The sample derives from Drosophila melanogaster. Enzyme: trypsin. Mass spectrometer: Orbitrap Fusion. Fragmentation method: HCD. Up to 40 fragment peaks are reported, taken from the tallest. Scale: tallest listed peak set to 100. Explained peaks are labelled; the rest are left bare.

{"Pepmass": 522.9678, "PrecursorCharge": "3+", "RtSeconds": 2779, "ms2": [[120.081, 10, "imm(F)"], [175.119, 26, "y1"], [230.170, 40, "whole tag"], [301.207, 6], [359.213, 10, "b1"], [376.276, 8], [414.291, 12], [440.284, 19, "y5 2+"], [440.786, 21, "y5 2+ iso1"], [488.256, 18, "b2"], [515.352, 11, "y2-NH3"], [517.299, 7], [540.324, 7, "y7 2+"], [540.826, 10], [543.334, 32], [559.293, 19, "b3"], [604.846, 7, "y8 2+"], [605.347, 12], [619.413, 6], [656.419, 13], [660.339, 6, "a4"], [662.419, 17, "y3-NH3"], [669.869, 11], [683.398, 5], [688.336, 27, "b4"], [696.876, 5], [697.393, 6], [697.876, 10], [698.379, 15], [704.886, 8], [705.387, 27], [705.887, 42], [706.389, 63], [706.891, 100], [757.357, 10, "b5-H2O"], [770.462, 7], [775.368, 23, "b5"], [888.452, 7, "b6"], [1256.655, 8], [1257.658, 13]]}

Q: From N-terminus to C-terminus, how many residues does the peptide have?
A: 9 residues long.

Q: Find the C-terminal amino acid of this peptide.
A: Arginine (R).

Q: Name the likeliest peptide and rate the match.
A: [TMT6plex]-EEAESLFK[TMT6plex]R - almost certain, 99%